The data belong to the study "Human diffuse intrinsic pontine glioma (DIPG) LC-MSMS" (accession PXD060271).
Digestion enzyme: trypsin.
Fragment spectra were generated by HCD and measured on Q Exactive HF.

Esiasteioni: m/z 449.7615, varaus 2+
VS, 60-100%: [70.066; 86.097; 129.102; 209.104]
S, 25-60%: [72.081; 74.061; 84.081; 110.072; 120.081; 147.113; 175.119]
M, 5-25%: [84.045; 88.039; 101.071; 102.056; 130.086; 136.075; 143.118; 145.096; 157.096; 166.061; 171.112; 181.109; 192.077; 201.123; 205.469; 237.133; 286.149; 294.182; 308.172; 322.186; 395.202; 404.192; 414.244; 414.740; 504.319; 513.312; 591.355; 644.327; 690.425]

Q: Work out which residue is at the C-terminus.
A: K, that is, lysine.

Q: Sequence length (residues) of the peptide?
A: Peptide length = 8 residues.

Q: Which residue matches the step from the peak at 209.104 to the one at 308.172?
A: They sit 99.068 apart, and that matches valine (V) (residue mass 99.068).

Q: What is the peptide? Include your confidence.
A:
1) AHVSPLFK 0.99

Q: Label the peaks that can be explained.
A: 70.066 Imm-P, 72.081 Imm-V, 84.081 Imm-K-NH3, 86.097 Imm-L/I, 110.072 Imm-H, 120.081 Imm-F, 129.102 y1-H2O, 130.086 y1-NH3, 147.113 y1, 181.109 a2, 209.104 b2, 237.133 int HV, 294.182 y2, 308.172 b3, 395.202 b4, 414.244 y7++, 504.319 y4, 591.355 y5, 690.425 y6

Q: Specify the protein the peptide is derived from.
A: PAX-interacting protein 1 (PAXIP1, Q6ZW49), residues 967 to 974.